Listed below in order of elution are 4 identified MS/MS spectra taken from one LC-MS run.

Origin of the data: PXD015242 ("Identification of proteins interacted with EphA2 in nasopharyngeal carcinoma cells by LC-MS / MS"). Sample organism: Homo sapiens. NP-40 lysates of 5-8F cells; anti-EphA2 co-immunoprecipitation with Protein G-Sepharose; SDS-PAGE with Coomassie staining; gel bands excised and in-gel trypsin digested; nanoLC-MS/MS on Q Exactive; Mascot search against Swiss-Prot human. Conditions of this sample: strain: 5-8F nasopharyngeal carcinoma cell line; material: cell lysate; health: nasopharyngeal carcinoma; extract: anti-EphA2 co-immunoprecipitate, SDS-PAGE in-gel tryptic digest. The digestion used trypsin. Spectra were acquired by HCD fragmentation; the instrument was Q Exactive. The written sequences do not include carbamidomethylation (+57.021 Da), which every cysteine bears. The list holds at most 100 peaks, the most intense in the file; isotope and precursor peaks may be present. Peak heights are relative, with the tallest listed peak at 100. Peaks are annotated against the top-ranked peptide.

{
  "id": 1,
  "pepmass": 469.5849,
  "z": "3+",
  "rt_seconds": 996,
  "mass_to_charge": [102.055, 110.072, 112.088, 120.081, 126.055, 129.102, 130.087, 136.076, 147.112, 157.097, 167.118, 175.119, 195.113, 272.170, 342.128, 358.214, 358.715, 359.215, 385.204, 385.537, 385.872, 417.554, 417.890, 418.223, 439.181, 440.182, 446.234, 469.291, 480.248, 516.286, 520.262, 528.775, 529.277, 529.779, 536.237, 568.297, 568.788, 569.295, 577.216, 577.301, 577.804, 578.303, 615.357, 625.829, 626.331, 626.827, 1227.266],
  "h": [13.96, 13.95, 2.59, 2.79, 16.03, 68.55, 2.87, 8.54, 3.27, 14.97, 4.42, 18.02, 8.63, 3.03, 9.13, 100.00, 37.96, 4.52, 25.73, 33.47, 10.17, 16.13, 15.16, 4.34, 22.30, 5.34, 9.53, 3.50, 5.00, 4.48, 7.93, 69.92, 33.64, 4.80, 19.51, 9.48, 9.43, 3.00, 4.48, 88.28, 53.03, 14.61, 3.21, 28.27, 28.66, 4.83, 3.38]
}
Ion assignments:
mz,ion
102.055,E immonium
112.088,R-NH3 immonium
129.102,a2
157.097,b2
167.118,internal-PP-CO
175.119,y1
195.113,internal-PP
342.128,internal-PED
358.214,y6 2+
358.715,y6 2+ isotope
359.215,y6 2+ 2nd isotope
385.204,y10 3+
385.537,y10 3+ isotope
385.872,y10 3+ 2nd isotope
417.554,y11 3+
417.890,y11 3+ isotope
418.223,y11 3+ 2nd isotope
439.181,internal-PPED
440.182,internal-PPED isotope
446.234,y4
480.248,y8 2+
520.262,y9-NH3 2+
528.775,y9 2+
529.277,y9 2+ isotope
529.779,y9 2+ 2nd isotope
536.237,internal-PPPED
568.297,y10-H2O 2+
568.788,y10-NH3 2+
569.295,y10-NH3 2+ isotope
577.301,b6
578.303,b6 isotope
625.829,y11 2+
626.331,y11 2+ isotope
626.827,y11 2+ 2nd isotope
Call: GVPPPEDLRSPSR, probability 0.99
Monoisotopic mass: 1405.7314 Da
Bond coverage: 8 of 12
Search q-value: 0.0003
Source protein: Pleckstrin homology domain-containing family A member 6 (PLEKHA6, Q9Y2H5)
Position in protein: 327-339

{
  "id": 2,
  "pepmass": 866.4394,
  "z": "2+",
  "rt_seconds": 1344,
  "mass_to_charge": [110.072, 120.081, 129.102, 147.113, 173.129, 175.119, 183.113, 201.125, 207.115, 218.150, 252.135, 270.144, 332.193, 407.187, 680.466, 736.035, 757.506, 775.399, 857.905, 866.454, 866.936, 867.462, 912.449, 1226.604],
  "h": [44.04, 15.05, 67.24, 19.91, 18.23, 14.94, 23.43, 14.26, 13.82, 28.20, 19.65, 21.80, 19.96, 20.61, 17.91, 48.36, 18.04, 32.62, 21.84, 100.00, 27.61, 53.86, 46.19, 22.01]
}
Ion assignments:
mz,ion
110.072,H immonium
120.081,F immonium
129.102,y1-H2O
147.113,y1
173.129,a2
183.113,b2-H2O
201.125,b2
218.150,y2
270.144,b3-H2O
332.193,y3
775.399,y7
912.449,y8
1226.604,y11
Call: VTSFASNLHTDNLNAK, probability 0.90
Monoisotopic mass: 1730.8588 Da
Bond coverage: 7 of 15
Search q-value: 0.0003
Source protein: Protein cordon-bleu (COBL, O75128)
Position in protein: 631-646

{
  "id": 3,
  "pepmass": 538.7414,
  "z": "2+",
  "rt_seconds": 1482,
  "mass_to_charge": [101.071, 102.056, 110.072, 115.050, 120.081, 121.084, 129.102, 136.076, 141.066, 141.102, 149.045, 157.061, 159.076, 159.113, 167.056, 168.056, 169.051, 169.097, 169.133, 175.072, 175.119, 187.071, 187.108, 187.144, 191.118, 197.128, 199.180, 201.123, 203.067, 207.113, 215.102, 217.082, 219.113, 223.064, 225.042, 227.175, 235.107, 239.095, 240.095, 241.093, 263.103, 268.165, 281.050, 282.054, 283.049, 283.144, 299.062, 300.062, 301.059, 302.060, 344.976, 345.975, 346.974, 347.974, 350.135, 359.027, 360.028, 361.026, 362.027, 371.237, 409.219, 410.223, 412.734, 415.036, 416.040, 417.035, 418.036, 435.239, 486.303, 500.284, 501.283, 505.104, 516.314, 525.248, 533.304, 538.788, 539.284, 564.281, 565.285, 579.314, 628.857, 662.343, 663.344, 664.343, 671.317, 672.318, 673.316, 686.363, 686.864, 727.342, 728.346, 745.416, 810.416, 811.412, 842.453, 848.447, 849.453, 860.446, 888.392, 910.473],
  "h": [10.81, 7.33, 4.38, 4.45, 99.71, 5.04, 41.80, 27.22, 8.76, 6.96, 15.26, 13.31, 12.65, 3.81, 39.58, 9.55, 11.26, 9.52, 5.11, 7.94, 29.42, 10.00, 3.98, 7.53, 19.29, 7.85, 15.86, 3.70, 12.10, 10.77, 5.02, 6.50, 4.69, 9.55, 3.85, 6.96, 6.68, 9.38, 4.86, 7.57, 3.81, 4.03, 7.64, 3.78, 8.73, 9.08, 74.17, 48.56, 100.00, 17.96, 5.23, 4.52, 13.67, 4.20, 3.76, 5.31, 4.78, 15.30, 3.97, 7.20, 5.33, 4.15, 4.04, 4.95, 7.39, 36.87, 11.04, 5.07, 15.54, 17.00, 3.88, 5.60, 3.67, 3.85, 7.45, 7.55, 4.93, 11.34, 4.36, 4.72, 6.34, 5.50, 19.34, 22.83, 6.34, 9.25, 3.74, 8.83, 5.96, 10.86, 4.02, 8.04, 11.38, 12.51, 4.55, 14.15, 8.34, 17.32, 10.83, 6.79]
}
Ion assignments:
mz,ion
102.056,E immonium
120.081,F immonium
121.084,F immonium isotope
136.076,Y immonium
175.072,a2
175.119,y1
203.067,b2
350.135,b3
371.237,y3-CH4SO
435.239,y3
500.284,y4-CH4SO
501.283,y4-CH4SO isotope
564.281,y4
565.285,y4 isotope
663.344,y5-CH4SO
727.342,y5
728.346,y5 isotope
810.416,y6-CH4SO
Call: SDFYEIM[+15.9949]R, probability 0.99
Monoisotopic mass: 1075.4644 Da
Bond coverage: 5 of 7
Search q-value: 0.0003
Source protein: Patatin-like phospholipase domain-containing protein 6 (PNPLA6, Q8IY17)
Position in protein: 610-617

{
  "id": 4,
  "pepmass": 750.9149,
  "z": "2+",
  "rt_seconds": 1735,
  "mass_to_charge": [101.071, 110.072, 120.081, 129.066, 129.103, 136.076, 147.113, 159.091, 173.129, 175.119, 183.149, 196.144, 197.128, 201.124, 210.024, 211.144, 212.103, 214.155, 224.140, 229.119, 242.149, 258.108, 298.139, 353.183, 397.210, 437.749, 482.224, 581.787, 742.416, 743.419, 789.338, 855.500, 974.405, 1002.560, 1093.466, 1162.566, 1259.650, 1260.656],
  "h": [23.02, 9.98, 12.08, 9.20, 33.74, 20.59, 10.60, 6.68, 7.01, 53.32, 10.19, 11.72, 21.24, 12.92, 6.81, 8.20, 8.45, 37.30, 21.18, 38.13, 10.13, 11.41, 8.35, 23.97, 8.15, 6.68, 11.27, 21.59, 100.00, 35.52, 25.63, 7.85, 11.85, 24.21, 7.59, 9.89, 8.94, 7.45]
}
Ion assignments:
mz,ion
101.071,a1
120.081,F immonium
175.119,y1
183.149,internal-IP-CO
211.144,internal-IP
212.103,internal-PN
214.155,a2
224.140,b2-H2O
242.149,b2
258.108,internal-QE
353.183,b3-NH3
482.224,b4-NH3
742.416,y6
743.419,y6 isotope
855.500,y7
1002.560,y8
1259.650,y10
1260.656,y10 isotope
Call: QLQEFIPNIKDR, probability 0.90
Monoisotopic mass: 1499.8096 Da
Bond coverage: 5 of 11
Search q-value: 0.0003
Source protein: Transcription termination factor 1 (TTF1, Q15361)
Position in protein: 497-508